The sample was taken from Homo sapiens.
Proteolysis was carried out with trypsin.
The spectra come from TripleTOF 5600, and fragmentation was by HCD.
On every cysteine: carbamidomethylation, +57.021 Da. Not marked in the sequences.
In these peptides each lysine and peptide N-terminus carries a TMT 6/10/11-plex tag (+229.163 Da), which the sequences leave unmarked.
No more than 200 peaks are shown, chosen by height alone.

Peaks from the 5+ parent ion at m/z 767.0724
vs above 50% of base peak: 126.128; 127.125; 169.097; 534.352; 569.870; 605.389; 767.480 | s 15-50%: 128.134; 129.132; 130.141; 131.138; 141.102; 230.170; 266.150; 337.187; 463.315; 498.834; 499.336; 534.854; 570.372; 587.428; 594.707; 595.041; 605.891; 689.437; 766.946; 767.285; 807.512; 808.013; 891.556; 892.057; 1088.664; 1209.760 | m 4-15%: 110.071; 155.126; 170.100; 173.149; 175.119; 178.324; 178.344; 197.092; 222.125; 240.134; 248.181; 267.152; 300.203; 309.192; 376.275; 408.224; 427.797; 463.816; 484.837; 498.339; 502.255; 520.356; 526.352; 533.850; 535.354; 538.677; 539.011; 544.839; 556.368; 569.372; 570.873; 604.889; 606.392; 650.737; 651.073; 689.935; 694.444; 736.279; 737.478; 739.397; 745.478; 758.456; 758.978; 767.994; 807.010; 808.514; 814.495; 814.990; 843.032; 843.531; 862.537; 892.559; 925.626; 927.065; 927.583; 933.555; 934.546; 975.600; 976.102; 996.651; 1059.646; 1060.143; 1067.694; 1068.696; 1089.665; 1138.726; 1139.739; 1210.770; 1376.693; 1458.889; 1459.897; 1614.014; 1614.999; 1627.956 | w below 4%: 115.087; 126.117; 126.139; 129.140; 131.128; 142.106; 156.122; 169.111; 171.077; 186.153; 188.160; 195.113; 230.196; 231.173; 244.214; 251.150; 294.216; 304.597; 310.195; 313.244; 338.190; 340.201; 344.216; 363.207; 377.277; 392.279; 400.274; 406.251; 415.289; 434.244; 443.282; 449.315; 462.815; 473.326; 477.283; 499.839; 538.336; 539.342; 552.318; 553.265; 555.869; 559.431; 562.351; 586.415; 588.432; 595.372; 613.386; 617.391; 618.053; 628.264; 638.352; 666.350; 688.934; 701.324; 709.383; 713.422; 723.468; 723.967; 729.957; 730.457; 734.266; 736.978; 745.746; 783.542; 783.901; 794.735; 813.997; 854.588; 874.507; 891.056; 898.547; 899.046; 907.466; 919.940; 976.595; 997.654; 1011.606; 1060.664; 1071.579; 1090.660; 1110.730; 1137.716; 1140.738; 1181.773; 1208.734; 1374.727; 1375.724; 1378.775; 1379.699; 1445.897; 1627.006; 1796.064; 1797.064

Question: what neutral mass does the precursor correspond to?
3830.326 Da = 5 × (m/z − 1.00728).

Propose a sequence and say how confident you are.
KPVAAAAAAPAPAPAPAPAPAPAKPKEEK
Estimated confidence: very strong, 99%
Alternatives: n/a

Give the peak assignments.
126.12: tag reporter | 126.13: tag reporter | 127.13: tag reporter | 128.13: tag reporter | 129.13: tag reporter | 129.14: tag reporter | 130.14: tag reporter | 131.14: tag reporter | 141.10: int(AP-28) | 142.11: int(AP-28) isotope | 169.10: int(AP) | 170.10: int(AP) isotope | 230.17: cleaved tag | 231.17: cleaved tag isotope | 240.13: int(AAP) | 266.15: int(PAP) | 267.15: int(PAP) isotope | 294.22: b1(2+) | 337.19: int(APAP) | 338.19: int(APAP) isotope | 376.28: y1 | 377.28: y1 isotope | 392.28: b3(2+) | 427.80: b4(2+) | 463.32: b5(2+) | 463.82: b5(2+) isotope | 498.83: b6(2+) | 499.34: b6(2+) isotope | 499.84: b6(2+) 2nd isotope | 526.35: int(PAK) | 534.35: b7(2+) | 534.85: b7(2+) isotope | 535.35: b7(2+) 2nd isotope | 538.68: y8(3+) | 539.01: y8(3+) isotope | 539.34: y8(3+) 2nd isotope | 544.84: y5(2+) | 559.43: a1 | 562.35: y9(3+) | 569.87: b8(2+) | 570.37: b8(2+) isotope | 570.87: b8(2+) 2nd isotope | 587.43: b1 | 588.43: b1 isotope | 594.71: y10(3+) | 595.04: y10(3+) isotope | 595.37: y10(3+) 2nd isotope | 605.39: b9(2+) | 605.89: b9(2+) isotope | 606.39: b9(2+) 2nd isotope | 650.74: y12(3+) | 651.07: y12(3+) isotope | 689.44: b11(2+) | 689.94: b11(2+) isotope | 694.44: int(PAPAK) | 723.47: y6(2+) | 723.97: y6(2+) isotope | 758.98: y7(2+) | 783.54: b3 | 807.51: y8(2+) | 808.01: y8(2+) isotope | 808.51: y8(2+) 2nd isotope | 843.03: y9(2+) | 843.53: y9(2+) isotope | 854.59: b4 | 891.56: y10(2+) | 892.06: y10(2+) isotope | 892.56: y10(2+) 2nd isotope | 925.63: b5 | 927.07: y11(2+) | 975.60: y12(2+) | 976.10: y12(2+) isotope | 976.60: y12(2+) 2nd isotope | 996.65: b6 | 997.65: b6 isotope | 1059.65: y14(2+) | 1060.14: y14(2+) isotope | 1067.69: b7 | 1068.70: b7 isotope | 1088.66: y5 | 1089.67: y5 isotope | 1090.66: y5 2nd isotope | 1138.73: b8 | 1139.74: b8 isotope | 1140.74: b8 2nd isotope | 1181.77: a9 | 1209.76: b9 | 1210.77: b9 isotope | 1614.01: y8

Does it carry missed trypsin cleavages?
Uncut after K26; total 1.

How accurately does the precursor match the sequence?
By calculation the m/z is 767.0705, which means an error of +2.5 ppm.

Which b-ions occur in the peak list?
b1, b3, b4, b5, b6, b7, b8, b9 and b11.